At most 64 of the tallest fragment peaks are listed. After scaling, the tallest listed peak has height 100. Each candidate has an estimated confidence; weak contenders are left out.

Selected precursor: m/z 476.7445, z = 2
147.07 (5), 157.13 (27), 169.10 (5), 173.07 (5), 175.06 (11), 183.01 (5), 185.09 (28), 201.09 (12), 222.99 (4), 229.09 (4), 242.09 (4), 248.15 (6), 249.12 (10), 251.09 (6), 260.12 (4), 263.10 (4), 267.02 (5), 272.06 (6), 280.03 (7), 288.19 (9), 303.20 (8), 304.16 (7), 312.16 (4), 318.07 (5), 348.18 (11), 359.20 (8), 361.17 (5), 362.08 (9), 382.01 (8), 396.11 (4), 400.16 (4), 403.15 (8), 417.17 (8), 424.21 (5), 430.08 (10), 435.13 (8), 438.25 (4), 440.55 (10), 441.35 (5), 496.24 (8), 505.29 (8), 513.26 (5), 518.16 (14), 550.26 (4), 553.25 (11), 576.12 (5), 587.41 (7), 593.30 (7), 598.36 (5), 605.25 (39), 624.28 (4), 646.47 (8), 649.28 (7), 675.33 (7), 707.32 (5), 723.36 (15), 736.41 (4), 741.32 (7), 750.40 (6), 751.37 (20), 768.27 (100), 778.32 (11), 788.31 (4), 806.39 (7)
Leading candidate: ALYSDVER (confidence 99%)
Modifications: none | Molecular formula: C41H65N11O15 | Error: +8.7 ppm | Backbone bonds with an ion: 6 of 7 | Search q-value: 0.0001 | Measured neutral mass: 951.474 Da
Matched peaks:
| m/z | ion |
|---|---|
| 768.27 | y(6) |
| 605.25 | y(5) |
| 185.09 | b(2) |
| 157.13 | a(2) |
| 751.37 | y(6)-NH3 |
| 518.16 | y(4) |
| 175.06 | y(1) |
| 348.18 | b(3) |
| 778.32 | b(7) |
| 417.17 | b(4)-H2O |
| 435.13 | b(4) |
| 403.15 | y(3) |
| 649.28 | b(6) |
| 304.16 | y(2) |
| 550.26 | b(5) |

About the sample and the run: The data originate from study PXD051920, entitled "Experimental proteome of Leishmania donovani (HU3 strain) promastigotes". Organism(s): Leishmania donovani. Experimental condition: strain: HU3; material: promastigote cells; time: mid-logarithmic growth phase; medium: RPMI with 10% fetal bovine serum and hemin. The proteins were cleaved with trypsin. MS instrument: LTQ Orbitrap Velos. Fragments were measured at unit resolution, so match them within 0.5 m/z.